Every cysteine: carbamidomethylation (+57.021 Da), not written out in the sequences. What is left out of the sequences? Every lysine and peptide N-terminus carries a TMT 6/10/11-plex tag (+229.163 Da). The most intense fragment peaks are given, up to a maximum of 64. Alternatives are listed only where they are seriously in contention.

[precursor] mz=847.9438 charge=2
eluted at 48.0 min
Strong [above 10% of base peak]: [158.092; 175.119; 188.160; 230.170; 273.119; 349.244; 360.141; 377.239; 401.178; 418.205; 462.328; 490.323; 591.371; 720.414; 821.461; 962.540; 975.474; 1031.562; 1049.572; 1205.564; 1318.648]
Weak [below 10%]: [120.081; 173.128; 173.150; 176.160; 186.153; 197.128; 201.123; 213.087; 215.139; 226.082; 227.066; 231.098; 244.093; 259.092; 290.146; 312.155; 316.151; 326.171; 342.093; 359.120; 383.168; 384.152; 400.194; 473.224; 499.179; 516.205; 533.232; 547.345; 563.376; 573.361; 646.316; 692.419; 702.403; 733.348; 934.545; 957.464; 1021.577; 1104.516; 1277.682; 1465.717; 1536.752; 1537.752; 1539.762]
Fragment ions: y1 +R at 175.119, y2 +D at 290.146, y3 +Q at 418.205, y4 +D at 533.232, y5 +L at 646.316, y6 +S at 733.348, y8 +EL at 975.474, y9 +E at 1104.516, y10 +T at 1205.564, y11 +L at 1318.648, b1 +F at 377.239, b2 +L at 490.323, b3 +T at 591.371, b4 +E at 720.414, b6 +EL at 962.540, b7 +S at 1049.572, b9 +LD at 1277.682, y1-NH3 at 158.092, y2-NH3 at 273.119, y3-H2O at 400.194, y3-NH3 at 401.178, y4-NH3 at 516.205, y8-H2O at 957.464, b3-H2O at 573.361, b4-H2O at 702.403, b7-H2O at 1031.562, a1 at 349.244, a2 at 462.328, a3 at 563.376, a4 at 692.419, a6 at 934.545, a7 at 1021.577, internal-LS-CO at 173.128, internal-LT-H2O at 197.128, internal-LS at 201.123, internal-TE-H2O at 213.087, internal-LT at 215.139, internal-TE at 231.098, internal-DQ at 244.093, internal-EE at 259.092, internal-SLD at 316.151, internal-DQD at 359.120, internal-TEE at 360.141, internal-LTEE at 473.224, F immonium at 120.081, tag ion at 230.170
Candidate peptides:
#1 FLTEELSLDQDR - 0.99
Modifications: only the fixed ones; Elemental formula: C71[13C]4H120N17[15N]O26; Theoretical neutral mass: 1693.8726 Da; Mass error: +0.3 ppm; Matched intensity: 87%; Backbone bonds with an ion: 10 of 11; Measured neutral mass: 1693.873 Da; Stretches of unproven order: E5-L6

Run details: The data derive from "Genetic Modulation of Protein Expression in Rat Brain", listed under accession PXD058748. The sample was taken from Rattus norvegicus. Enzyme used for proteolysis: trypsin. MS2 spectra: HCD, acquired on Orbitrap Fusion.